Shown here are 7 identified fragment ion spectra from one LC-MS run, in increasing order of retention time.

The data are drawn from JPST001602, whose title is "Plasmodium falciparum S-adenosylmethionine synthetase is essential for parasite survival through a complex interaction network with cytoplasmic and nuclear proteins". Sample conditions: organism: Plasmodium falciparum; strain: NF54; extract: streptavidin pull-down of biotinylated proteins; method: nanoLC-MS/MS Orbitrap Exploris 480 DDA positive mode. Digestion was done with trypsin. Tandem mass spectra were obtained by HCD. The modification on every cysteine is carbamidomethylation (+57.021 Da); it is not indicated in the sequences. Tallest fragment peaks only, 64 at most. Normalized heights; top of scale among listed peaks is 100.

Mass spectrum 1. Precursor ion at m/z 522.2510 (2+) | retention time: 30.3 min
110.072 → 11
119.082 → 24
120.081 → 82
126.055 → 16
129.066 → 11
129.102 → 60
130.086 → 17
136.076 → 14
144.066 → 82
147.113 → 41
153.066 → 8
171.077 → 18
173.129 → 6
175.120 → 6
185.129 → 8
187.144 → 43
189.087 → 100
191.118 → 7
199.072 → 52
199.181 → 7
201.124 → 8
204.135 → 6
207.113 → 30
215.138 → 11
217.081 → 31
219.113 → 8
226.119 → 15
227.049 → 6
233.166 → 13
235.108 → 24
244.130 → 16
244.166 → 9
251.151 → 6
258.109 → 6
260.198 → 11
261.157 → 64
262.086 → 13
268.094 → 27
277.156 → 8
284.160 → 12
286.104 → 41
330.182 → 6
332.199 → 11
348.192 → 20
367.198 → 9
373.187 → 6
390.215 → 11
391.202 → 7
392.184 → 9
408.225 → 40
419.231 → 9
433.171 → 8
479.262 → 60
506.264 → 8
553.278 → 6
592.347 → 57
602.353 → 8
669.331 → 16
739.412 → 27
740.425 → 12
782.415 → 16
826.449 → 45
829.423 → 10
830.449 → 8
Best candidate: TCIYDMLK
Confidence: very likely
PTMs: only the fixed ones | Theoretical neutral mass: 1042.4827 Da | Mass error: +4.5 ppm | Intensity explained: 14% | Bond coverage: 5 of 7 | Order taken from the database: T1-C2, D5-M6
Identified fragments:
110.072 → 11 <none>
119.082 → 24 <none>
120.081 → 82 <none>
126.055 → 16 <none>
129.066 → 11 <none>
129.102 → 60 <y1-H2O+>
130.086 → 17 <y1-NH3+>
136.076 → 14 <Y immonium>
144.066 → 82 <none>
147.113 → 41 <y1+>
153.066 → 8 <none>
171.077 → 18 <none>
173.129 → 6 <none>
175.120 → 6 <none>
185.129 → 8 <none>
187.144 → 43 <none>
189.087 → 100 <none>
191.118 → 7 <none>
199.072 → 52 <none>
199.181 → 7 <none>
201.124 → 8 <none>
204.135 → 6 <none>
207.113 → 30 <none>
215.138 → 11 <none>
217.081 → 31 <none>
219.113 → 8 <none>
226.119 → 15 <none>
227.049 → 6 <none>
233.166 → 13 <none>
235.108 → 24 <none>
244.130 → 16 <none>
244.166 → 9 <none>
251.151 → 6 <none>
258.109 → 6 <none>
260.198 → 11 <y2+>
261.157 → 64 <none>
262.086 → 13 <b2+>
268.094 → 27 <none>
277.156 → 8 <none>
284.160 → 12 <none>
286.104 → 41 <none>
330.182 → 6 <none>
332.199 → 11 <none>
348.192 → 20 <none>
367.198 → 9 <none>
373.187 → 6 <none>
390.215 → 11 <none>
391.202 → 7 <none>
392.184 → 9 <none>
408.225 → 40 <none>
419.231 → 9 <none>
433.171 → 8 <none>
479.262 → 60 <none>
506.264 → 8 <y4+>
553.278 → 6 <none>
592.347 → 57 <none>
602.353 → 8 <none>
669.331 → 16 <y5+>
739.412 → 27 <none>
740.425 → 12 <none>
782.415 → 16 <y6+>
826.449 → 45 <none>
829.423 → 10 <none>
830.449 → 8 <none>

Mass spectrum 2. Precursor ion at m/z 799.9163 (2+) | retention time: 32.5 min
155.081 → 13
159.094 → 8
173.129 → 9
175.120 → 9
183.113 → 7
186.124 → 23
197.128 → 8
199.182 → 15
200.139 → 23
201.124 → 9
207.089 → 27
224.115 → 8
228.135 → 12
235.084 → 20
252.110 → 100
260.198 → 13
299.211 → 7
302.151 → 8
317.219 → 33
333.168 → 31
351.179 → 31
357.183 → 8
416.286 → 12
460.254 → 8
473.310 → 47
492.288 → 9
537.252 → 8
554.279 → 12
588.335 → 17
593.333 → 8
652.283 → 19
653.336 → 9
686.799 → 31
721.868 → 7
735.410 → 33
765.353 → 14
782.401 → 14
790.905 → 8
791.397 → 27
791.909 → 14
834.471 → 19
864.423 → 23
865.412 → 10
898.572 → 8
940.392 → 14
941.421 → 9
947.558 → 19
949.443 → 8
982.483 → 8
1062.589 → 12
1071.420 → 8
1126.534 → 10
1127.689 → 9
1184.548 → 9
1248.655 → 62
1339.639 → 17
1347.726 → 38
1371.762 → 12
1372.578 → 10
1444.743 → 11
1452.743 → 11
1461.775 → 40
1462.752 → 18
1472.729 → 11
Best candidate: HNVGEDLVFDGVGLK
Confidence: near certain
PTMs: none | Theoretical neutral mass: 1597.8100 Da | Mass error: +5.0 ppm | Intensity explained: 59% | Bond coverage: 12 of 14 | Order taken from the database: G4-E5, L14-K15
Identified fragments:
155.081 → 13 <none>
159.094 → 8 <none>
173.129 → 9 <none>
175.120 → 9 <none>
183.113 → 7 <none>
186.124 → 23 <none>
197.128 → 8 <none>
199.182 → 15 <none>
200.139 → 23 <none>
201.124 → 9 <none>
207.089 → 27 <none>
224.115 → 8 <a2+>
228.135 → 12 <none>
235.084 → 20 <b2-NH3+>
252.110 → 100 <b2+>
260.198 → 13 <y2+>
299.211 → 7 <y3-H2O+>
302.151 → 8 <none>
317.219 → 33 <y3+>
333.168 → 31 <b3-H2O+>
351.179 → 31 <b3+>
357.183 → 8 <none>
416.286 → 12 <y4+>
460.254 → 8 <none>
473.310 → 47 <y5+>
492.288 → 9 <none>
537.252 → 8 <b5+>
554.279 → 12 <none>
588.335 → 17 <y6+>
593.333 → 8 <none>
652.283 → 19 <none>
653.336 → 9 <none>
686.799 → 31 <none>
721.868 → 7 <none>
735.410 → 33 <y7+>
765.353 → 14 <b7+>
782.401 → 14 <none>
790.905 → 8 <precursor-H2O++>
791.397 → 27 <precursor-NH3++>
791.909 → 14 <none>
834.471 → 19 <y8+>
864.423 → 23 <b8+>
865.412 → 10 <none>
898.572 → 8 <none>
940.392 → 14 <none>
941.421 → 9 <none>
947.558 → 19 <y9+>
949.443 → 8 <none>
982.483 → 8 <none>
1062.589 → 12 <y10+>
1071.420 → 8 <none>
1126.534 → 10 <b10+>
1127.689 → 9 <none>
1184.548 → 9 <none>
1248.655 → 62 <y12+>
1339.639 → 17 <b13+>
1347.726 → 38 <y13+>
1371.762 → 12 <none>
1372.578 → 10 <none>
1444.743 → 11 <y14-NH3+>
1452.743 → 11 <none>
1461.775 → 40 <y14+>
1462.752 → 18 <none>
1472.729 → 11 <none>

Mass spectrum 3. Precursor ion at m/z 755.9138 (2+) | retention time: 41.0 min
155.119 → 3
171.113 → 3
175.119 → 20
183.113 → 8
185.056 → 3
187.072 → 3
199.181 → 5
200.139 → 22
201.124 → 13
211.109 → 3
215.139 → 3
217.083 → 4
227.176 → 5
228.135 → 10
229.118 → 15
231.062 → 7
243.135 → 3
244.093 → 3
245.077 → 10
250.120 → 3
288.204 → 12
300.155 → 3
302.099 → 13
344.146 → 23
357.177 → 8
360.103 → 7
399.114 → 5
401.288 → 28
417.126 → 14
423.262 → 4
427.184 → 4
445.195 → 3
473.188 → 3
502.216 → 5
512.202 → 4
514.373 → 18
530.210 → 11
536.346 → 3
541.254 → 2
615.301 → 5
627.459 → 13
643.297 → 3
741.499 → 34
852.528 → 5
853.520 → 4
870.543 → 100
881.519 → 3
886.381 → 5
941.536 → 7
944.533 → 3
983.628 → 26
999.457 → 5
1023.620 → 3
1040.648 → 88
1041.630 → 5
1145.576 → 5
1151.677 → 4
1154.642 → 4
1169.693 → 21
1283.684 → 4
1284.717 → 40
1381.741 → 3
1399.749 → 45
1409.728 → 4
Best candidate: NLENVYEILLYK
Confidence: very likely
PTMs: none | Theoretical neutral mass: 1509.8079 Da | Mass error: +3.4 ppm | Intensity explained: 9% | Bond coverage: 5 of 11 | Order taken from the database: N1-L2, N4-V5, Y6-I8, L10-K12
Identified fragments:
155.119 → 3 <none>
171.113 → 3 <none>
175.119 → 20 <none>
183.113 → 8 <none>
185.056 → 3 <none>
187.072 → 3 <none>
199.181 → 5 <none>
200.139 → 22 <a2+>
201.124 → 13 <none>
211.109 → 3 <b2-NH3+>
215.139 → 3 <none>
217.083 → 4 <none>
227.176 → 5 <none>
228.135 → 10 <b2+>
229.118 → 15 <none>
231.062 → 7 <none>
243.135 → 3 <none>
244.093 → 3 <none>
245.077 → 10 <none>
250.120 → 3 <none>
288.204 → 12 <none>
300.155 → 3 <none>
302.099 → 13 <none>
344.146 → 23 <none>
357.177 → 8 <b3+>
360.103 → 7 <none>
399.114 → 5 <none>
401.288 → 28 <none>
417.126 → 14 <none>
423.262 → 4 <y3+>
427.184 → 4 <none>
445.195 → 3 <none>
473.188 → 3 <none>
502.216 → 5 <none>
512.202 → 4 <none>
514.373 → 18 <none>
530.210 → 11 <none>
536.346 → 3 <y4+>
541.254 → 2 <none>
615.301 → 5 <none>
627.459 → 13 <none>
643.297 → 3 <none>
741.499 → 34 <none>
852.528 → 5 <none>
853.520 → 4 <none>
870.543 → 100 <none>
881.519 → 3 <none>
886.381 → 5 <none>
941.536 → 7 <y7+>
944.533 → 3 <none>
983.628 → 26 <none>
999.457 → 5 <none>
1023.620 → 3 <none>
1040.648 → 88 <none>
1041.630 → 5 <none>
1145.576 → 5 <none>
1151.677 → 4 <none>
1154.642 → 4 <y9+>
1169.693 → 21 <none>
1283.684 → 4 <y10+>
1284.717 → 40 <none>
1381.741 → 3 <none>
1399.749 → 45 <none>
1409.728 → 4 <none>

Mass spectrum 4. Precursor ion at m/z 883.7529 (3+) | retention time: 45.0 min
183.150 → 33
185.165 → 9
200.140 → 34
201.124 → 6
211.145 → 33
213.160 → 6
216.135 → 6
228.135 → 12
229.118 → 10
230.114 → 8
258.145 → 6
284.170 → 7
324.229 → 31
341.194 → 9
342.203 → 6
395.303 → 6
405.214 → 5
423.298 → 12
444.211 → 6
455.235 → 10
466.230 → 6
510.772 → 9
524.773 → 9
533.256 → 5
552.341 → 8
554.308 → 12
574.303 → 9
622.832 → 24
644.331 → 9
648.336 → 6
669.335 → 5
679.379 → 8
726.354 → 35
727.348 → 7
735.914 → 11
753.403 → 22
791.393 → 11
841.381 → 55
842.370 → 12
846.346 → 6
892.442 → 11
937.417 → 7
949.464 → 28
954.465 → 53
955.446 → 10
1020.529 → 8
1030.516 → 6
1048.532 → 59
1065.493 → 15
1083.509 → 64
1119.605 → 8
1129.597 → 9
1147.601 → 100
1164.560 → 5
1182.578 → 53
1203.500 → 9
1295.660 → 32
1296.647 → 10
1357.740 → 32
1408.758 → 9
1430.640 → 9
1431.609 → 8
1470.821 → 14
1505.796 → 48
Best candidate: NITDIFSDLSLNIEDIDTHECGK
Confidence: very likely
PTMs: only the fixed ones | Theoretical neutral mass: 2648.2276 Da | Mass error: +3.5 ppm | Intensity explained: 8% | Bond coverage: 6 of 22 | Order taken from the database: N1-I2, T3-D4, I5-S7, D8-L11, N12-I13, E14-I16, D17-K23
Identified fragments:
183.150 → 33 <none>
185.165 → 9 <none>
200.140 → 34 <a2+>
201.124 → 6 <none>
211.145 → 33 <none>
213.160 → 6 <none>
216.135 → 6 <none>
228.135 → 12 <b2+>
229.118 → 10 <none>
230.114 → 8 <none>
258.145 → 6 <none>
284.170 → 7 <none>
324.229 → 31 <none>
341.194 → 9 <none>
342.203 → 6 <none>
395.303 → 6 <none>
405.214 → 5 <none>
423.298 → 12 <none>
444.211 → 6 <b4+>
455.235 → 10 <none>
466.230 → 6 <none>
510.772 → 9 <none>
524.773 → 9 <none>
533.256 → 5 <none>
552.341 → 8 <none>
554.308 → 12 <none>
574.303 → 9 <none>
622.832 → 24 <none>
644.331 → 9 <none>
648.336 → 6 <none>
669.335 → 5 <none>
679.379 → 8 <none>
726.354 → 35 <none>
727.348 → 7 <none>
735.914 → 11 <none>
753.403 → 22 <none>
791.393 → 11 <b7+>
841.381 → 55 <none>
842.370 → 12 <none>
846.346 → 6 <y7+>
892.442 → 11 <none>
937.417 → 7 <none>
949.464 → 28 <none>
954.465 → 53 <none>
955.446 → 10 <none>
1020.529 → 8 <none>
1030.516 → 6 <none>
1048.532 → 59 <none>
1065.493 → 15 <none>
1083.509 → 64 <none>
1119.605 → 8 <none>
1129.597 → 9 <none>
1147.601 → 100 <none>
1164.560 → 5 <none>
1182.578 → 53 <none>
1203.500 → 9 <y10+>
1295.660 → 32 <none>
1296.647 → 10 <none>
1357.740 → 32 <none>
1408.758 → 9 <none>
1430.640 → 9 <y12+>
1431.609 → 8 <none>
1470.821 → 14 <none>
1505.796 → 48 <none>

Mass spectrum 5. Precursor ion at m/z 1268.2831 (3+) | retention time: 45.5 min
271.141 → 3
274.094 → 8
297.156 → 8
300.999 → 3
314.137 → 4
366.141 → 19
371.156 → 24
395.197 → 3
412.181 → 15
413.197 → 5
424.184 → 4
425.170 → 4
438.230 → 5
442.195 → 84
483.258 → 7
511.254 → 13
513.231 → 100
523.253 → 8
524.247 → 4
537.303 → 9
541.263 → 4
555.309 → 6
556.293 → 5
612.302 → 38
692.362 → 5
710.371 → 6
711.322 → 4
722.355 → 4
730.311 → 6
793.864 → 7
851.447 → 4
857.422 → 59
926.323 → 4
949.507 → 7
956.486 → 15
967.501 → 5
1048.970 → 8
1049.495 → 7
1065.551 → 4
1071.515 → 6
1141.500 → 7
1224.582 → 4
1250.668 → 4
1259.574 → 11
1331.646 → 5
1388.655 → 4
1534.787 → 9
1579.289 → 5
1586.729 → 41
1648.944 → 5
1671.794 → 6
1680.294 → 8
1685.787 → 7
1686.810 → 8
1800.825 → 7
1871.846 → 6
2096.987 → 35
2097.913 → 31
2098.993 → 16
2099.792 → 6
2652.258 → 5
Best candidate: (ac)-AEQAAVQPESVPTVGTVPQADVPTEGMDVPFGFFDK
Confidence: very likely
PTMs: acetylation on the N-terminus | Theoretical neutral mass: 3801.8084 Da | Mass error: +5.0 ppm | Intensity explained: 66% | Bond coverage: 13 of 35 | Order taken from the database: A1-Q3, Q7-V17, P18-Q19, P23-E25, G26-M27, P30-K36
Identified fragments:
271.141 → 3 <internal QAA>
274.094 → 8 <none>
297.156 → 8 <internal PQA>
300.999 → 3 <none>
314.137 → 4 <internal PES>
366.141 → 19 <none>
371.156 → 24 <b3+>
395.197 → 3 <none>
412.181 → 15 <internal PQAD>
413.197 → 5 <none>
424.184 → 4 <b4-H2O+>
425.170 → 4 <b4-NH3+>
438.230 → 5 <none>
442.195 → 84 <b4+>
483.258 → 7 <none>
511.254 → 13 <internal PQADV>
513.231 → 100 <b5+>
523.253 → 8 <none>
524.247 → 4 <none>
537.303 → 9 <none>
541.263 → 4 <none>
555.309 → 6 <none>
556.293 → 5 <none>
612.302 → 38 <b6+>
692.362 → 5 <none>
710.371 → 6 <none>
711.322 → 4 <none>
722.355 → 4 <b7-H2O+>
730.311 → 6 <none>
793.864 → 7 <y14++>
851.447 → 4 <none>
857.422 → 59 <y7+>
926.323 → 4 <none>
949.507 → 7 <none>
956.486 → 15 <y8+>
967.501 → 5 <none>
1048.970 → 8 <y19++>
1049.495 → 7 <none>
1065.551 → 4 <none>
1071.515 → 6 <y9+>
1141.500 → 7 <none>
1224.582 → 4 <none>
1250.668 → 4 <none>
1259.574 → 11 <y11+>
1331.646 → 5 <none>
1388.655 → 4 <none>
1534.787 → 9 <none>
1579.289 → 5 <none>
1586.729 → 41 <y14+>
1648.944 → 5 <none>
1671.794 → 6 <none>
1680.294 → 8 <none>
1685.787 → 7 <y15+>
1686.810 → 8 <none>
1800.825 → 7 <y16+>
1871.846 → 6 <y17+>
2096.987 → 35 <y19+>
2097.913 → 31 <none>
2098.993 → 16 <none>
2099.792 → 6 <none>
2652.258 → 5 <none>

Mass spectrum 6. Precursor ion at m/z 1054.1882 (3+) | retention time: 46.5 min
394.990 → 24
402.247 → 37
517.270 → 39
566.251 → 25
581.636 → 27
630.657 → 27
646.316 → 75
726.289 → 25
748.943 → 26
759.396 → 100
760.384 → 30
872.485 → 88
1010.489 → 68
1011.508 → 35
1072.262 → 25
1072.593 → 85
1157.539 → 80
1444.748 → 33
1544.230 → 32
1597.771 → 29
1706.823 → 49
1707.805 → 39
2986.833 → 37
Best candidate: DVDKEFYLFPTVFDENESLLLEDNIR
Confidence: very likely
PTMs: none | Theoretical neutral mass: 3159.5288 Da | Mass error: +4.4 ppm | Intensity explained: 63% | Bond coverage: 10 of 25 | Order taken from the database: D1-L8, P10-V12, F13-D14, E15-E17, S18-L19, N24-R26
Identified fragments:
394.990 → 24 <none>
402.247 → 37 <y3+>
517.270 → 39 <y4+>
566.251 → 25 <none>
581.636 → 27 <none>
630.657 → 27 <none>
646.316 → 75 <y5+>
726.289 → 25 <none>
748.943 → 26 <none>
759.396 → 100 <y6+>
760.384 → 30 <none>
872.485 → 88 <y7+>
1010.489 → 68 <b8+>
1011.508 → 35 <none>
1072.262 → 25 <none>
1072.593 → 85 <y9+>
1157.539 → 80 <b9+>
1444.748 → 33 <y12+>
1544.230 → 32 <none>
1597.771 → 29 <none>
1706.823 → 49 <y14+>
1707.805 → 39 <none>
2986.833 → 37 <none>

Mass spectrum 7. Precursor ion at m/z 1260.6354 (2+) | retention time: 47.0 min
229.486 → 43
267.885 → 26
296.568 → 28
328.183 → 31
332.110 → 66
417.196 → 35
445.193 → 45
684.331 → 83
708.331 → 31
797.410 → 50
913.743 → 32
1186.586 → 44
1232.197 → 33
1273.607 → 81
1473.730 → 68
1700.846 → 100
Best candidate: SEDIVYIGGISISPYEIFFNEK
Confidence: very likely
PTMs: none | Theoretical neutral mass: 2519.2472 Da | Mass error: +3.6 ppm | Intensity explained: 76% | Bond coverage: 8 of 21 | Order taken from the database: S1-D3, V5-I7, G8-I10, S11-I12, P14-E16, F18-K22
Identified fragments:
229.486 → 43 <none>
267.885 → 26 <none>
296.568 → 28 <none>
328.183 → 31 <internal DIV>
332.110 → 66 <b3+>
417.196 → 35 <a4+>
445.193 → 45 <b4+>
684.331 → 83 <y5+>
708.331 → 31 <none>
797.410 → 50 <y6+>
913.743 → 32 <none>
1186.586 → 44 <y9+>
1232.197 → 33 <none>
1273.607 → 81 <y10+>
1473.730 → 68 <y12+>
1700.846 → 100 <y15+>